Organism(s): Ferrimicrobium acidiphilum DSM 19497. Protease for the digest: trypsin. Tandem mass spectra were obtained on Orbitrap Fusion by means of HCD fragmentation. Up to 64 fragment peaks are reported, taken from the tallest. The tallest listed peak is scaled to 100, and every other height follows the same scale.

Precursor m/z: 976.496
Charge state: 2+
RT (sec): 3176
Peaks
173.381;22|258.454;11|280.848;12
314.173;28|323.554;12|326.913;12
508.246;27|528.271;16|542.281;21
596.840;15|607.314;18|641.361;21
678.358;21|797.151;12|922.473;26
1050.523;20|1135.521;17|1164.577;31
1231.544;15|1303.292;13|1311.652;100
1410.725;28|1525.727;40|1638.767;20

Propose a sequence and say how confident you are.
LAELDVFNQMLAVMETK
Confidence: confident, 99%

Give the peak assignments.
ion	m/z
b3	314.17
y4	508.25
b5	542.28
y5	607.31
b6	641.36
y6	678.36
y8	922.47
y9	1050.52
y10	1164.58
y11	1311.65
y12	1410.73
y13	1525.73

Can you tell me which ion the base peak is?
At m/z 1311.652: y11, corresponding to the last 11 residues (FNQMLAVMETK), charge 1+.

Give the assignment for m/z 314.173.
The peak at m/z 314.173 is assigned to b3, which represents the first 3 residues (LAE), charge 1+.

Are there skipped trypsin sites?
Missed cleavages: none.